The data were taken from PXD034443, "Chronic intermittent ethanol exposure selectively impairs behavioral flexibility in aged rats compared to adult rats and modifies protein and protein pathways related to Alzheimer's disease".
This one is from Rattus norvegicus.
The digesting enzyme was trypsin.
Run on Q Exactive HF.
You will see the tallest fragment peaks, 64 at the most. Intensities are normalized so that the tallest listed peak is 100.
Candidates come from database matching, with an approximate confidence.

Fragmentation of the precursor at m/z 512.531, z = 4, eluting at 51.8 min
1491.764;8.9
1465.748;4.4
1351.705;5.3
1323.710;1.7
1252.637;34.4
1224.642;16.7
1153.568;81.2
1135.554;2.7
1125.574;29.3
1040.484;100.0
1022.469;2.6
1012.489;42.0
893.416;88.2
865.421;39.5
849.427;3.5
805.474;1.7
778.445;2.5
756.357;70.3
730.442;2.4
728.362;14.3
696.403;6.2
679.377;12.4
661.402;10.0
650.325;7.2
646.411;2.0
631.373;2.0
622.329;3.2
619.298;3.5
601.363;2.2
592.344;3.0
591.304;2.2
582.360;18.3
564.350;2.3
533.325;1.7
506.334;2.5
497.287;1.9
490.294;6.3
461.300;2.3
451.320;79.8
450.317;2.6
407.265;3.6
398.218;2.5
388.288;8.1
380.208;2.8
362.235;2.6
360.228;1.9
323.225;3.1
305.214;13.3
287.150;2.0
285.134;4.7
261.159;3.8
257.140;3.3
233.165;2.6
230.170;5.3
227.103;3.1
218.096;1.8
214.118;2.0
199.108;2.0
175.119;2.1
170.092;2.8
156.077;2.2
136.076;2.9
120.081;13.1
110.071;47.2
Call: FREWHHFLVVNMK[TMTpro], 99%
Modifications: a TMTpro tag on K13
Monoisotopic mass: 2046.0946 Da
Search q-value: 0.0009
From protein: Phosphatidylethanolamine-binding protein 1 (Pebp1, P31044)
Order taken from the database: F1-W4
Identified fragments:
- 1040.484: b7
- 893.416: b6
- 1153.568: b8
- 451.320: y1
- 756.357: b5
- 110.071: imm. H
- 1012.489: a7
- 865.421: a6
- 1252.637: b9
- 1125.574: a8
- 582.360: y2
- 1224.642: a9
- 728.362: a5
- 305.214: intact tag
- 120.081: imm. F
- 679.377: y3-17
- 696.403: y3
- 1351.705: b10
- 285.134: int(HF)
- 1465.748: b11
- 261.159: int(FL)
- 619.298: b4
- 257.140: int(HF-28)
- 1135.554: b8-18
- 233.165: int(FL-28)
- 1022.469: b7-18
- 778.445: y4-17
- 398.218: int(HFL)
- 564.350: y2-18
- 591.304: a4
- 287.150: b2-17
- 214.118: int(VN)
- 360.228: int(FLV)
- 497.287: int(HFLV)
- 1323.710: a10